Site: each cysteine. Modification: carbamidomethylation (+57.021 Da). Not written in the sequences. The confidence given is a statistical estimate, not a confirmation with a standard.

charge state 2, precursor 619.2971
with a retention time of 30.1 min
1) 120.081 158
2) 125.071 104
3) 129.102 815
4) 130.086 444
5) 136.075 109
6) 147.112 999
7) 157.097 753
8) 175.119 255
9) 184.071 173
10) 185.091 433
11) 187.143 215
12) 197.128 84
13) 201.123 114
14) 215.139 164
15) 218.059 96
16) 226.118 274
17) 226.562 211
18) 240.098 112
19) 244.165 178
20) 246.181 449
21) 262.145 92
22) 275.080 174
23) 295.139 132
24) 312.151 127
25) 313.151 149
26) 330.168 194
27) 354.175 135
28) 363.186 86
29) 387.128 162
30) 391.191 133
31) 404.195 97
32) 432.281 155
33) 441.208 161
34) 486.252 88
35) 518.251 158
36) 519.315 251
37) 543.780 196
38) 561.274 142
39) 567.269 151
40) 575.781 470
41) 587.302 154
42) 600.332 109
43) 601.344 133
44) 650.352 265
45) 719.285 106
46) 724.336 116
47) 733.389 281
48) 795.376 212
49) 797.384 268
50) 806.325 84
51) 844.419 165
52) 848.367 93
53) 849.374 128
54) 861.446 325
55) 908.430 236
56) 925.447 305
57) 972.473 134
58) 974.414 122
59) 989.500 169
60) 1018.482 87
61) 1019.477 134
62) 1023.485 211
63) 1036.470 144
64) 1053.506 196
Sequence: SPQQM[Oxidation]MSSVVK 0.95
Modifications: oxidation on M5
Molecular formula: C50H88N14O18S2
Calculated mass: 1236.5842 Da
Error: -3.7 ppm
Explained intensity: 64%
Backbone bonds with an ion: 9 of 10
From protein: Hydrogenase, Fe-only (Ferpe_0292, H9UA90)
Precursor neutral mass: 1236.580 Da
Order not fixed by the main ion series: S8-V9
Assignments: 129.102 (y1-H2O), 130.086 (y1-NH3), 147.112 (y1), 157.097 (a2), 185.091 (b2), 226.118 (PQ internal), 246.181 (y2), 295.139 (b3-H2O), 313.151 (b3), 354.175 (PQQ internal), 432.281 (y4), 441.208 (b4), 518.251 (y9-H2O²⁺), 519.315 (y5), 543.780 (y10-CH4SO²⁺), 567.269 (y10-NH3²⁺), 575.781 (y10²⁺), 587.302 (prec-CH4SO²⁺), 650.352 (y6), 719.285 (b6), 733.389 (y7-CH4SO), 797.384 (y7), 861.446 (y8-CH4SO), 908.430 (y8-NH3), 925.447 (y8), 974.414 (b9-H2O), 989.500 (y9-CH4SO), 1036.470 (y9-NH3), 1053.506 (y9)

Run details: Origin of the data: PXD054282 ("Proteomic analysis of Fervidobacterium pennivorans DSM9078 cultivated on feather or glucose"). Sample source (organism): Fervidobacterium pennivorans DSM 9078. Experimental condition: strain: DSM 9078; genome: CP003260. Digest: trypsin. Measurements were performed with Orbitrap Exploris 480 as the instrument.